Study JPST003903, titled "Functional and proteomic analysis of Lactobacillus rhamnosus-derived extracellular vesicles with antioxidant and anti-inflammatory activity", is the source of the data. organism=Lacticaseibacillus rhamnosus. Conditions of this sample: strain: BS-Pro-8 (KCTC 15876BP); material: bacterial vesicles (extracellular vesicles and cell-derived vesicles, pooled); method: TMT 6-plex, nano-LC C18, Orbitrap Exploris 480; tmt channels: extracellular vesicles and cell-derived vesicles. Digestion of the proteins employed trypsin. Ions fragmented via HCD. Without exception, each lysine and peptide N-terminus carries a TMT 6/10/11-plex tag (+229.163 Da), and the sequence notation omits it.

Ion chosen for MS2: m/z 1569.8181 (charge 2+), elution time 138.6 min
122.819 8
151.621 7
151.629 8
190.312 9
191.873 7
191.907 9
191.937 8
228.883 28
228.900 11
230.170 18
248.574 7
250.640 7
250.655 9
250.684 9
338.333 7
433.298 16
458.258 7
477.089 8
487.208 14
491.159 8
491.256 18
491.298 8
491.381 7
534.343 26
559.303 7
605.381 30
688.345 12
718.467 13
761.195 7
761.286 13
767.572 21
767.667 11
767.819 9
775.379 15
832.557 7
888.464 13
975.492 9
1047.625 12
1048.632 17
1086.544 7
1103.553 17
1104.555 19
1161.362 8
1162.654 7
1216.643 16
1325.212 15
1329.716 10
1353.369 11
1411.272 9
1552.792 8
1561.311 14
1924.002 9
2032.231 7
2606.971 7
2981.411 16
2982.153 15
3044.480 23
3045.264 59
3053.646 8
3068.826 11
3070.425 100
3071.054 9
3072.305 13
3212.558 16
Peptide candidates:
1. NNTESLSQILNQNQYDSELLATGK (very strong, 99%)
Elemental formula: C128[13C]8H222N34[15N]2O48
Intensity explained: 29%
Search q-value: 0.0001
Protein: Capsular polysaccharide biosynthesis protein CpsC (E6L36_04780, A0A508YM03)
Position in protein: 57-80
Protein's organism: Lacticaseibacillus rhamnosus
Measured neutral mass: 3137.622 Da
Residues the ladder does not order: N1-N2, N11-Y15, S17-L19, G23-K24
Assignments: cleaved tag at 230.170; y2 at 433.298; b2 at 458.258; y3 at 534.343; b3 at 559.303; y4 at 605.381; b4 at 688.345; y5 at 718.467; b5 at 775.379; b6 at 888.464; b7 at 975.492; y8 at 1047.625; b8 at 1103.553; b8 isotope at 1104.555; y9 at 1162.654; b9 at 1216.643; b10 at 1329.716; parent-NH3 2+ at 1561.311